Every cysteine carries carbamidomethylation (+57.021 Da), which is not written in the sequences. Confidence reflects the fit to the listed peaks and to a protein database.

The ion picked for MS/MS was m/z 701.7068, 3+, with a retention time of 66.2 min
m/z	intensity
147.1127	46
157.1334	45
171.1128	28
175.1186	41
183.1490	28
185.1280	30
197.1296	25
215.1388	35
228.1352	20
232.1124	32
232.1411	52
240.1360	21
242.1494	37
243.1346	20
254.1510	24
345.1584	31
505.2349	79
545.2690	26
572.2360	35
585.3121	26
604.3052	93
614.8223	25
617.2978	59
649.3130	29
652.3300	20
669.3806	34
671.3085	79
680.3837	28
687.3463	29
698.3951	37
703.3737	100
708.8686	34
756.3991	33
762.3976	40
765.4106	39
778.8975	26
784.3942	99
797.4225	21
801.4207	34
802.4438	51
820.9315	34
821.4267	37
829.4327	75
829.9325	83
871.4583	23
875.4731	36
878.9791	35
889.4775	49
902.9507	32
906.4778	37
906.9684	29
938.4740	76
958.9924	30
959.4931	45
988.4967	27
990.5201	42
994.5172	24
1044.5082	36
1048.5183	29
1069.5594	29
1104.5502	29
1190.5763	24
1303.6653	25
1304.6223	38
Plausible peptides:
#1 KVAFTGSTEIGHLIM[+15.9949]QAAGR [secure, 99%]
Modified residues: oxidation on M15; Monoisotopic mass: 2102.0943 Da; Precursor error: +2.0 ppm; Share of listed intensity explained: 28%; Cleavages seen: 11 of 19; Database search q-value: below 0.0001; Measured neutral mass: 2102.099 Da
Peaks accounted for:
| m/z | ion |
|---|---|
| 175.1186 | y1 |
| 232.1411 | y2 |
| 649.3130 | y6 |
| 762.3976 | y7 |
| 875.4731 | y8 |
| 1069.5594 | y10 |
| 778.8975 | y15^2 |
| 829.4327 | y16^2 |
| 902.9507 | y17^2 |
| 938.4740 | y18^2 |
| 614.8223 | b12^2 |
| 801.4207 | b15^2 |
| 585.3121 | y6-CH4SO |
| 698.3951 | y7-CH4SO |
| 797.4225 | y16-CH4SO^2 |
| 906.4778 | y18-CH4SO^2 |
| 829.9325 | y16^2+i |

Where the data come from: The sample was prepared from Nasonia vitripennis. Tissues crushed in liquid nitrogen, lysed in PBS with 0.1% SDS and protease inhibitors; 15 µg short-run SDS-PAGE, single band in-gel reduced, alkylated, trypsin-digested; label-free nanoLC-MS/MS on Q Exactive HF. The protease used was trypsin. The mass spectrometer used for acquisition was Q Exactive HF.